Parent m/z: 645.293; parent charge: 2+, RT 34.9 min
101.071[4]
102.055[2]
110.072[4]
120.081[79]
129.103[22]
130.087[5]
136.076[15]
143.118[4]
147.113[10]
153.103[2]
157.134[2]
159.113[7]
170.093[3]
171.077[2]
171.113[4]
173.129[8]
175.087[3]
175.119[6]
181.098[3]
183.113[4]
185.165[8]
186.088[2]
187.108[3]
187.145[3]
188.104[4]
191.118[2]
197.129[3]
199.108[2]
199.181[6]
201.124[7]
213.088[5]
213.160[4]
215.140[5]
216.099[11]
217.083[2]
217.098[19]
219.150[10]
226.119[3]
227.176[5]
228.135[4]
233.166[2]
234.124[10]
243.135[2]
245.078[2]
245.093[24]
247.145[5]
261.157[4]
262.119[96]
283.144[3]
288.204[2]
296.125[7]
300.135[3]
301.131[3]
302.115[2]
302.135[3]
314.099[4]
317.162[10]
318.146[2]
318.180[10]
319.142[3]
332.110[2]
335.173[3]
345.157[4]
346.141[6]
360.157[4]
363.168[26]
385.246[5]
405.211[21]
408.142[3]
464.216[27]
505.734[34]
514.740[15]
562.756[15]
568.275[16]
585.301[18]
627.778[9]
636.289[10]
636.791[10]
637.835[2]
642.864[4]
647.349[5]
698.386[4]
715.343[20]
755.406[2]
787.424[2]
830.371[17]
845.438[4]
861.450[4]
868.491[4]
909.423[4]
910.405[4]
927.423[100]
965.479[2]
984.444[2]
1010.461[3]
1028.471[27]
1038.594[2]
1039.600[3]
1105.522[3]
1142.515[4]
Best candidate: FNTPDFYSGNK [high]
Mods: none
Calculated monoisotopic mass: 1288.5724 Da
Bond coverage: 10 of 10
Measured neutral mass: 1288.571 Da
Termini: one end was not made by the enzyme
Stretches of unproven order: none
Peak labels: 147.11 = y1 | 261.16 = y2 | 318.18 = y3 | 405.21 = y4 | 568.28 = y5 | 715.34 = y6 | 830.37 = y7 | 927.42 = y8 | 464.22 = y8(2+) | 1028.47 = y9 | 514.74 = y9(2+) | 1142.52 = y10 | 262.12 = b2 | 363.17 = b3 | 129.10 = y1-H2O | 130.09 = y1-NH3 | 910.41 = y8-NH3 | 1010.46 = y9-H2O | 505.73 = y9-H2O(2+) | 562.76 = y10-H2O(2+) | 245.09 = b2-NH3 | 345.16 = b3-H2O | 346.14 = b3-NH3 | 234.12 = a2 | 335.17 = a3 | 636.29 = precursor-H2O(2+) | 171.11 = TP-CO internal | 181.10 = TP-H2O internal | 188.10 = NT-CO internal | 199.11 = TP internal | 213.09 = PD internal | 216.10 = NT internal | 360.16 = PDF internal | 120.08 = imm. F | 136.08 = imm. Y | 636.79 = precursor-H2O(2+) 13C

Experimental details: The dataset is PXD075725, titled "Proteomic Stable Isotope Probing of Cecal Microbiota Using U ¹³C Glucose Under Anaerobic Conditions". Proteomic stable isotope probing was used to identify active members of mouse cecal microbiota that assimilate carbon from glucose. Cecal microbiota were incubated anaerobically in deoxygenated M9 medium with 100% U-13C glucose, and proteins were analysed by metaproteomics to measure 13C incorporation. The sample: organism: mouse cecal microbiota; treatment: 100% U-13C glucose labelling; medium: deoxygenated M9 medium with 0.3 g/L sodium thioglycolate; setting: anaerobic incubation. Cleaved with trypsin. Instrument = Orbitrap Fusion Lumos; fragmentation = HCD.